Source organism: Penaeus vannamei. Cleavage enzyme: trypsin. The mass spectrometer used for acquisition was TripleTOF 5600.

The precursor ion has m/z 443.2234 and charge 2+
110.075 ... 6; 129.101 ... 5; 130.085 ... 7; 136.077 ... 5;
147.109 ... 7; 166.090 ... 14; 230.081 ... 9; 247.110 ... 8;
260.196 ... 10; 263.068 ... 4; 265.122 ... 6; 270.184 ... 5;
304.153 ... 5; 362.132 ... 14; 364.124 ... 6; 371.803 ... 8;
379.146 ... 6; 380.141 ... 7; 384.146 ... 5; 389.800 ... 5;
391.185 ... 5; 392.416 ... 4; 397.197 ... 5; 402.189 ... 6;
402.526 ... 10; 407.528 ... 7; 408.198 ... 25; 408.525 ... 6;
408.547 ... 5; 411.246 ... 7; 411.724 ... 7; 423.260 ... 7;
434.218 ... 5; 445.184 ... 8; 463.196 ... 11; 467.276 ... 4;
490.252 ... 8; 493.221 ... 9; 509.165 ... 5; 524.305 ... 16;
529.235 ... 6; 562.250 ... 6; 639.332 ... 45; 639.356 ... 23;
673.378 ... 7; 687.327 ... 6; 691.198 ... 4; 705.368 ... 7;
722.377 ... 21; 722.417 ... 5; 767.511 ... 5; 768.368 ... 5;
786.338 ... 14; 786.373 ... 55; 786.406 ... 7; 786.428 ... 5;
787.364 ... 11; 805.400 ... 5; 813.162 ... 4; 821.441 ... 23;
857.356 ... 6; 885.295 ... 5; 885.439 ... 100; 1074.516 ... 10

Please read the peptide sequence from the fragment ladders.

The precursor appears at m/z 443.2234 with charge 2+; its neutral mass is 884.432 Da.

y ladder as read from the C-terminus, with water plus a proton (19.018) as the base:
y2 260.196: +241.178 = possibly K + L/I (order not shown)
y3 423.260: +163.064 = Y
y4 524.305: +101.045 = T
y5 639.332: +115.027 = D
y6 786.373: +147.041 = M(+15.99)
Final y -> MH+: 99.07 = V

So far the sequence reads VM[Oxidation]DTY<241.178>, with masses in place of the unread parts.

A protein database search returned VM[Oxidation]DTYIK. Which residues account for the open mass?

Gap 241.178 -> IK (241.179)
Whole peptide: calculated 884.431 Da, measured 884.432.

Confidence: 0.99
Annotated peaks:
260.196 y2
423.260 y3
524.305 y4
639.332 y5
786.373 y6
247.110 b2
129.101 y1-18
130.085 y1-17
562.250 b5-64
434.218 parent-18^2+
885.439 parent
362.132 internal DTY-18
380.141 internal DTY
136.077 Y immonium